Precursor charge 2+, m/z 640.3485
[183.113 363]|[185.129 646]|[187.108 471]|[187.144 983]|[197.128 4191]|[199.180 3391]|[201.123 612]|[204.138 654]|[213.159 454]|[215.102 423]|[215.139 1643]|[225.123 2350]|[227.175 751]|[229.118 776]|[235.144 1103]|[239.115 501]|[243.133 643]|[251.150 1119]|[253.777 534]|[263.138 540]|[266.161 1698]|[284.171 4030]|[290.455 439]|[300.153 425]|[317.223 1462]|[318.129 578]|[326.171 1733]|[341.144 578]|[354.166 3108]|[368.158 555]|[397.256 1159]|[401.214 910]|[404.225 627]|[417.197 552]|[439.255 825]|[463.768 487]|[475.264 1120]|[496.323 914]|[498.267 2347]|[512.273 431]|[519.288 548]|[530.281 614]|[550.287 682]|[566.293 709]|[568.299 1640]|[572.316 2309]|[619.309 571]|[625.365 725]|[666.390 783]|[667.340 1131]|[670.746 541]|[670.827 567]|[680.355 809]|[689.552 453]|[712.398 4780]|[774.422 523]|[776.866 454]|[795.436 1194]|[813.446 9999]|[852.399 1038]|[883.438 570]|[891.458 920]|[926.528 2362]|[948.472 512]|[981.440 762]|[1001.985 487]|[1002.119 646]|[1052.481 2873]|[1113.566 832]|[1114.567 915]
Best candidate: [-18.0106]-ELEITSEVIHK
Assignment confidence: 0.50
Other contenders: another sequence or form [0.50]
Neutral mass: 1278.682 Da
Peak labels: 284.171 y2 +HK | 397.256 y3 +I | 496.323 y4 +V | 625.365 y5 +E | 712.398 y6 +S | 813.446 y7 +T | 926.528 y8 +I | 463.768 y8 2+ | 225.123 b2 +[-18.0106]-EL | 354.166 b3 +E | 568.299 b5 +IT | 883.438 b8 +SEV | 266.161 y2-H2O | 795.436 y7-H2O | 519.288 y9-H2O 2+ | 550.287 b5-H2O | 197.128 a2 | 326.171 a3 | 187.144 int IT-CO | 201.123 int EV-CO | 213.159 int VI | 215.139 int IT | 229.118 int EV | 243.133 int LE | 251.150 int IH | 318.129 int TSE | 417.197 int TSEV

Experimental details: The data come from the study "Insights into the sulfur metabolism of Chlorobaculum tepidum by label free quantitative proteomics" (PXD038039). Sample organism: Chlorobaculum tepidum TLS. Sample details: material: whole cell lysate; time: 20 hours post incubation. Proteolytic enzyme: trypsin. Fragmentation method: HCD.